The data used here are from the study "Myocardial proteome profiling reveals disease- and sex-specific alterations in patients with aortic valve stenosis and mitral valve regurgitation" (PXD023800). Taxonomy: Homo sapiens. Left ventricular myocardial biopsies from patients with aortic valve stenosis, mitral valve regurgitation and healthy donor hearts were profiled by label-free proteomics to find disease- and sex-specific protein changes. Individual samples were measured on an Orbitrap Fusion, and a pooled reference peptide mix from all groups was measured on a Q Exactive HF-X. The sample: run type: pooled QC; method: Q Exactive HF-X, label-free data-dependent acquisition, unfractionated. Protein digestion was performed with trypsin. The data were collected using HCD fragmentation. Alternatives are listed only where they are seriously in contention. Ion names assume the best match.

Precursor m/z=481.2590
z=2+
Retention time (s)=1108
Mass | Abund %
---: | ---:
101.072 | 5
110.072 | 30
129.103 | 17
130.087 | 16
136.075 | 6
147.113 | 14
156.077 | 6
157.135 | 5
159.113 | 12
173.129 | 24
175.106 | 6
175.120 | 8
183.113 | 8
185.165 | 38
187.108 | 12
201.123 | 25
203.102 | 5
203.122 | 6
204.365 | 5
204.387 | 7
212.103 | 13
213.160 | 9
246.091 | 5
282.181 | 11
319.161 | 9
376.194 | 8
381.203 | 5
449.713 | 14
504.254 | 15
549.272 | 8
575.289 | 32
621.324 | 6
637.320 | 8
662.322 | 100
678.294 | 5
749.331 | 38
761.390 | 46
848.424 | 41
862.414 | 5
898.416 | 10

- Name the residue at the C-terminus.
  Arginine [R].

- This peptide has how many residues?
  Number of residues: 9.

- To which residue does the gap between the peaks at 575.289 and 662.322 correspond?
  The residue mass of serine (S) is 87.032, which matches the gap of 87.033.

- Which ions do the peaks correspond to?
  [(175.120, "y1"), (376.194, "y3"), (504.254, "y4"), (575.289, "y5"), (662.322, "y6"), (761.390, "y7"), (381.203, "y7^2"), (848.424, "y8"), (201.123, "b2"), (183.113, "b2-H2O"), (282.181, "b3-H2O"), (173.129, "a2"), (159.113, "SV-CO internal"), (187.108, "SV internal"), (101.072, "Q immonium")]

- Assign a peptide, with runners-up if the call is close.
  {"LSVSAQNSR": "confident, 99%"}

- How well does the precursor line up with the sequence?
  Theoretical m/z 481.2567; mass error +4.8 ppm.